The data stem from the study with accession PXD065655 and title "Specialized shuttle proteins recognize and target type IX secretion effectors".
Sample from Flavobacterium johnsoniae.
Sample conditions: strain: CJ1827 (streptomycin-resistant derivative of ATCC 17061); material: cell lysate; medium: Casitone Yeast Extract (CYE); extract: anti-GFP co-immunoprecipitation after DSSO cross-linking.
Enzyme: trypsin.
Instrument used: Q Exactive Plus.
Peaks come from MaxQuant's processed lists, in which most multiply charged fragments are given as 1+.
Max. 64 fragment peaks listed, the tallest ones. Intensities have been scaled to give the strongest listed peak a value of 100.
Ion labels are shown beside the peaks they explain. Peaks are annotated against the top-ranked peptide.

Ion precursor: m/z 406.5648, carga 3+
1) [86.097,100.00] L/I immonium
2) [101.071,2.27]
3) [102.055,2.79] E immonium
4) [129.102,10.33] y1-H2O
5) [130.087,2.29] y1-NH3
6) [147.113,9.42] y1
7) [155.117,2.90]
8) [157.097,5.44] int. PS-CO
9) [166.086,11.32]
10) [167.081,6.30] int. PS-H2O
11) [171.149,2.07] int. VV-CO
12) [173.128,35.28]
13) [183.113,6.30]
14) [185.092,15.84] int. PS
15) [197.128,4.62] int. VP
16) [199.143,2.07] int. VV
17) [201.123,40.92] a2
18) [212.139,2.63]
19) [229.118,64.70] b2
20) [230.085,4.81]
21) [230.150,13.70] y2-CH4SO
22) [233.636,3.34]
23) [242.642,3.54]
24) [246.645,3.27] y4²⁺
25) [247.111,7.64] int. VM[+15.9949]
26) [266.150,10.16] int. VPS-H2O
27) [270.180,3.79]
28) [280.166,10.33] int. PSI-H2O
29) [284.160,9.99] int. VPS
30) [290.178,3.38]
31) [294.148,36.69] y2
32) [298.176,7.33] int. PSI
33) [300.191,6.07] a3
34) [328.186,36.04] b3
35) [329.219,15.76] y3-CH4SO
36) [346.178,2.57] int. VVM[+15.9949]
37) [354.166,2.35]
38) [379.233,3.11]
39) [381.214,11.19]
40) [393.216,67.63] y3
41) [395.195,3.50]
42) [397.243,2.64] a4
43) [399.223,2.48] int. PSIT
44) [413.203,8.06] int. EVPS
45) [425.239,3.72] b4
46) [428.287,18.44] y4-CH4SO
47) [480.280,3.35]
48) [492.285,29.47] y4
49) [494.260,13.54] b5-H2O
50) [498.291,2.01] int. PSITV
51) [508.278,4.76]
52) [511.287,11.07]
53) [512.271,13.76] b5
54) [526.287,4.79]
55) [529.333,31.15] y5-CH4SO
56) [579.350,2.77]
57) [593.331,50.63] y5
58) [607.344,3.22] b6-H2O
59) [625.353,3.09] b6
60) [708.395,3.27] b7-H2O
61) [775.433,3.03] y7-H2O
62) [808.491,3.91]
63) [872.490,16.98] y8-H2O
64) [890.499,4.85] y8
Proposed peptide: VEVPSITVVM[+15.9949]K
Chance of being right: 99%
Lower-ranked matches: n/a
Elemental formula: C54H96N12O17S
Calculated monoisotopic mass: 1216.6737 Da
Precursor mass error: -0.9 ppm
Matched intensity: 84%
Backbone bonds with an ion: 9 of 10
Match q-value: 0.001
Organism: Flavobacterium johnsoniae
Residues the ladder does not order: V1-E2